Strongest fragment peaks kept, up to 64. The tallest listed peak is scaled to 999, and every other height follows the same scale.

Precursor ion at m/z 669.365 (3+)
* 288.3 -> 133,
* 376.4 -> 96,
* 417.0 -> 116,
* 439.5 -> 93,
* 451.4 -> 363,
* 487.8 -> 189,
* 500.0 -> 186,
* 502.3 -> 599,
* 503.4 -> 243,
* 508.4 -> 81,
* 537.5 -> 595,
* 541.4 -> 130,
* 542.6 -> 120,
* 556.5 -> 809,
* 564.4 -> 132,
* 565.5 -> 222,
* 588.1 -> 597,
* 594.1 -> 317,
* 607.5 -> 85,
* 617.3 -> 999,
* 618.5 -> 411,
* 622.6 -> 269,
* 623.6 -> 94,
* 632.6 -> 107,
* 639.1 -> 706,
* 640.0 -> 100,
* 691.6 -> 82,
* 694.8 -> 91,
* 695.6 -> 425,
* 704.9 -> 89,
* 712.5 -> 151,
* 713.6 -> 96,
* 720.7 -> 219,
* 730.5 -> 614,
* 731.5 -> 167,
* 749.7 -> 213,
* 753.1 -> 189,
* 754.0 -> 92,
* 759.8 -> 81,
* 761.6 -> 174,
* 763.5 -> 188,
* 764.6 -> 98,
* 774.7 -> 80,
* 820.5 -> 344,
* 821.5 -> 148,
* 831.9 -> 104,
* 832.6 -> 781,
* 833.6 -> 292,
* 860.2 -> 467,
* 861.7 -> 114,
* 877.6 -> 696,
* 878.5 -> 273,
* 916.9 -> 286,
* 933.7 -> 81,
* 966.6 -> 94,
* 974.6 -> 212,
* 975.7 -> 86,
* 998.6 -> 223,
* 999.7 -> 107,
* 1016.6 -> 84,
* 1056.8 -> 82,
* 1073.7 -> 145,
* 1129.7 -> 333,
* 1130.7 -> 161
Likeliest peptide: (itraq8)-VVEEAPSIFLDPETR, probability 0.99
PTMs: an iTRAQ 8-plex tag on the N-terminus
Formula: C83[13C]7H144N21[15N]O29
Theoretical neutral mass: 2005.0675 Da
Backbone bonds with an ion: 8 of 14
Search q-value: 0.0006
Protein: Propionyl-CoA carboxylase alpha chain, mitochondrial (Pcca, P14882)
Measured neutral mass: 2005.073 Da
Matched peaks: a(1) 376.4; y(7) 2+ 439.5; b(7)-H2O 2+ 500.0; y(4) 502.3; b(8)-H2O 2+ 556.5; b(8) 2+ 565.5; y(10) 2+ 588.1; y(5) 617.3; y(5) isotope 618.5; b(3) 632.6; b(9) 2+ 639.1; b(10) 2+ 695.6; y(6) 730.5; y(6) isotope 731.5; b(11) 2+ 753.1; b(4) 761.6; b(5) 832.6; b(5) isotope 833.6; y(7) 877.6; y(7) isotope 878.5; b(7)-H2O 998.6; b(7)-H2O isotope 999.7; b(7) 1016.6; b(8) 1129.7; b(8) isotope 1130.7

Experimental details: Source species: Rattus rattus. Sample conditions: material: INS-1E insulinoma cells; strain: INS-1E. Proteins were cut into peptides with trypsin. The peptide ions were fragmented by CID; the mass spectrometer was LTQ Orbitrap Velos. Expect fragment mass errors of up to 0.5 m/z.